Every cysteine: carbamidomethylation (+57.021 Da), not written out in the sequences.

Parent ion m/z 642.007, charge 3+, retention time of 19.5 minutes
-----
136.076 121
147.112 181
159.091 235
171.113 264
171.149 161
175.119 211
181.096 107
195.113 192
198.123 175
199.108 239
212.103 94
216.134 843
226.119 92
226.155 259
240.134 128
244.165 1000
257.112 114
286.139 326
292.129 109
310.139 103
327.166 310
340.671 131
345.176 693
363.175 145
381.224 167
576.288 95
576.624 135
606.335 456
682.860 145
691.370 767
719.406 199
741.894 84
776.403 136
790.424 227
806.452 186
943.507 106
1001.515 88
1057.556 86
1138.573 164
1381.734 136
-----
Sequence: SKEPTPGGLNHSLPQHPK
Confidence in the match: firm
Could also be: none close
Modifications: none
Formula: C84H134N26O26
Monoisotopic mass: 1922.9963 Da
Backbone bonds with an ion: 11 of 17
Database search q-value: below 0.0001
Protein: Histone deacetylase 5 (HDAC5, Q9UQL6)
Position in protein: 195-212
Neutral mass: 1922.999 Da
Order not fixed by the main ion series: S1-K2, P6-L9, S12-L13, P14-Q15
Peaks accounted for: 244.17 = y2; 216.13 = b2; 691.37 = y13++; 345.18 = b3; 606.34 = y5; 327.17 = b3-H2O; 171.11 = internal GL; 226.16 = y2-H2O; 199.11 = b2-NH3; 790.42 = y15++; 806.45 = y7; 147.11 = y1; 198.12 = b2-H2O; 381.22 = y3; 682.86 = y13-NH3++; 363.18 = internal PQH; 1381.73 = y13; 943.51 = y8; 576.29 = internal PGGLNH; 212.10 = internal PGG; 226.12 = internal PQ; 1057.56 = y9; 741.89 = y14++

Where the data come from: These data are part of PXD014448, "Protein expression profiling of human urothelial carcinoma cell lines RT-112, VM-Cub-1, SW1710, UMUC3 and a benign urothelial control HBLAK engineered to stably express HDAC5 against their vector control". Sample organism: Homo sapiens. Protease for the digest: trypsin. Spectra were acquired by HCD fragmentation; the instrument was Q Exactive.